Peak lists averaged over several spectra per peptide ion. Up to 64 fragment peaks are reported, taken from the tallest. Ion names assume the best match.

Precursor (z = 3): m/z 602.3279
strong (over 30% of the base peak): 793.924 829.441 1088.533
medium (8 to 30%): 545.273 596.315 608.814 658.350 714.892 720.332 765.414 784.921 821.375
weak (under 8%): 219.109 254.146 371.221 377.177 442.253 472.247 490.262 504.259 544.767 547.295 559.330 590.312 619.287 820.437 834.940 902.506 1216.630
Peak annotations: 504.259 is y4+, 619.287 is y5+, 720.332 is y6+, 821.375 is y7+, 1088.533 is y10+, 544.767 is y10++, 1216.630 is y11+, 608.814 is y11++, 658.350 is y12++, 714.892 is y13++, 765.414 is y14++, 793.924 is y15++, 829.441 is y16++, 219.109 is b2+, 377.177 is b4+, 490.262 is b5+, 784.921 is y15-H2O++, 820.437 is y16-H2O++, 472.247 is b5-H2O+, 596.315 is precursor-H2O+++, 371.221 is internal GTLV
Top hit: FAGTLVKPGITTDEIDK [very strong]
Modified residues: none | Chemical formula: C81H133N19O27 | Theoretical neutral mass: 1803.9618 Da | Bond coverage: 11 of 16 | Stretches of unproven order: P8-I10, E14-K17

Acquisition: Sample species: Zea mays. Ions fragmented via CID.